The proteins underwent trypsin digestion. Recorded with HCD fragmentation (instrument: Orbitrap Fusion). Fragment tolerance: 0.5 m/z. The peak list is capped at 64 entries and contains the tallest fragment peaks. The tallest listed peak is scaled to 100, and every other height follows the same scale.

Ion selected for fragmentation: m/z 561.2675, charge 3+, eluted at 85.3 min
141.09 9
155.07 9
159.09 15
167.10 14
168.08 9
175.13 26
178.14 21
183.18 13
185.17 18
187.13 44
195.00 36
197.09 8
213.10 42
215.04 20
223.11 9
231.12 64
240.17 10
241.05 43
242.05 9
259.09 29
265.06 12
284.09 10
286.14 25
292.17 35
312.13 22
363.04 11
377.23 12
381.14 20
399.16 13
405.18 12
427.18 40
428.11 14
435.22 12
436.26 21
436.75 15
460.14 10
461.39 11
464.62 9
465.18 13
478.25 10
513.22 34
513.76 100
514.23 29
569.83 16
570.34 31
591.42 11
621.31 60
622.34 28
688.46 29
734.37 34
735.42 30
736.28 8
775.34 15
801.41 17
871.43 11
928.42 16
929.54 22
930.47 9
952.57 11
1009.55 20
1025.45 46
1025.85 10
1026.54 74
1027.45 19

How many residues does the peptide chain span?
The peptide has 14 residues.

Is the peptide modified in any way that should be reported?
None to report.

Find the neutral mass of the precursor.
1680.781 Da, from (m/z − 1.00728) × 3.

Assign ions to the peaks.
175.13 → y1 +R
435.22 → y3 +ME
621.31 → y4 +W
734.37 → y5 +I
871.43 → y6 +H
436.26 → y6^2+
928.42 → y7 +G
1025.45 → y8 +P
513.22 → y8^2+
569.83 → y9^2+ +L
259.09 → b2 +EE
286.14 → y2-18
241.05 → b2-18
312.13 → b3-18
427.18 → b4-18
231.12 → a2
159.09 → W immonium
428.11 → b4-18 13C
622.34 → y4 13C

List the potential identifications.
1. EEADVLPGHIWMER (99%)

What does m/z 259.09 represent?
The ion b2 gives the peak at m/z 259.09; it corresponds to the first 2 residues (EE), charge 1+.